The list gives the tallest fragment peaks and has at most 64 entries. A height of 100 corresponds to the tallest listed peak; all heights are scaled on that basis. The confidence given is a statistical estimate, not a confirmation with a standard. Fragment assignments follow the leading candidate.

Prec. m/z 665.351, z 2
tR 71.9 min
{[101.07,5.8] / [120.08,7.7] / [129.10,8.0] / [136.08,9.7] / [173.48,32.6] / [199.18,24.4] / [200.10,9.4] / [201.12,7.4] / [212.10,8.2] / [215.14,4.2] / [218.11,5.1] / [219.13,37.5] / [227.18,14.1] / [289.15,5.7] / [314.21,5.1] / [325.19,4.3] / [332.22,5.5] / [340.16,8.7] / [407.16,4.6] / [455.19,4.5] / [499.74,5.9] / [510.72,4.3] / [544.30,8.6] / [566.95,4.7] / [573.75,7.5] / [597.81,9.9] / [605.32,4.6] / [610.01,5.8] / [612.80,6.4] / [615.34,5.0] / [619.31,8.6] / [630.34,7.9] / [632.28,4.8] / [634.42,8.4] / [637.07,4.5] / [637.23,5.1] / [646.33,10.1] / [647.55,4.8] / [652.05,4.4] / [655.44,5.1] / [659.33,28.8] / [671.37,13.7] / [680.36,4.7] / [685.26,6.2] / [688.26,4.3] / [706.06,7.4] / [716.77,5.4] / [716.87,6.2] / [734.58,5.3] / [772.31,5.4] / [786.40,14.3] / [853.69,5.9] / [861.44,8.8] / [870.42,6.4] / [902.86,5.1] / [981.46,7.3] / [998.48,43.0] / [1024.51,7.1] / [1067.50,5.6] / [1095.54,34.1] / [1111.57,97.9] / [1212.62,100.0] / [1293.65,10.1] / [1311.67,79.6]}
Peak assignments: y(2) at 219.13, y(3) at 332.22, y(6) at 671.37, y(7) at 786.40, b(2) at 227.18, b(3) at 314.21, b(5) at 544.30, b(6) at 659.33, b(8) at 870.42, b(9) at 998.48, b(10) at 1111.57, b(11) at 1212.62, y(2)-H2O at 201.12, b(9)-NH3 at 981.46, a(2) at 199.18, int. PN at 212.10, int. LT at 215.14, int. PNQ at 340.16, int. DPNQ at 455.19, Q immonium at 101.07
Peptide: ILSTEDPNQLTV (99%)
Modifications: none
Matched intensity: 52%
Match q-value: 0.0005
Organism: Homo sapiens

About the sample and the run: Taxon: Homo sapiens. Sample details: run type: fraction series; strain: SK-N-MC expressing HLA-A*02:01; material: cells; health: Ewing sarcoma; treatment: untreated; extract: HLA class I peptides (bb7.2 immunoprecipitation); fraction: 9. Enzyme: none (no digestion step). Data were collected on Orbitrap Fusion.